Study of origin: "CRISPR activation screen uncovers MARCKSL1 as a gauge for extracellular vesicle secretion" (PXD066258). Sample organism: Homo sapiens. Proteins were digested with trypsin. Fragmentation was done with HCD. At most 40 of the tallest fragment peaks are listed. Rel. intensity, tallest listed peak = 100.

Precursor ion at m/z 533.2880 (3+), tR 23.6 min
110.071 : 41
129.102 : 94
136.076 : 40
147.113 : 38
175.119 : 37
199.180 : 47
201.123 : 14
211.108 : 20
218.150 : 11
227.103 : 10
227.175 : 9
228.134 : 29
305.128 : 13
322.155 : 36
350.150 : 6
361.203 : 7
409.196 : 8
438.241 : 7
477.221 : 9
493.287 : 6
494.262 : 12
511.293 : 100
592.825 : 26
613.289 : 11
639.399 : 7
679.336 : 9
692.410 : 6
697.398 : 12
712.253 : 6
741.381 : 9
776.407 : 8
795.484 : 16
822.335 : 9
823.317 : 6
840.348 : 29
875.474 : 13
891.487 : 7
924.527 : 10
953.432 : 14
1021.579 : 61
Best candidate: VQWYPEGVKQHVK (very high, 99%)
PTMs: none; Elemental formula: C75H112N20O19; Calculated mass: 1596.8413 Da; Matched intensity: 53%; Organism: Homo sapiens; Residues the ladder does not order: V1-Q2, G7-V8, K9-V12
Labelled peaks: 147.113 [y1]; 639.399 [y5]; 795.484 [y7]; 924.527 [y8]; 1021.579 [y9]; 592.825 [y10++]; 228.134 [b2]; 129.102 [y1-H2O]; 493.287 [y4-H2O]; 741.381 [y12-NH3++]; 211.108 [b2-NH3]; 227.103 [int. PE]; 322.155 [int. WY-CO]; 350.150 [int. WY]; 110.071 [immonium H]; 136.076 [immonium Y]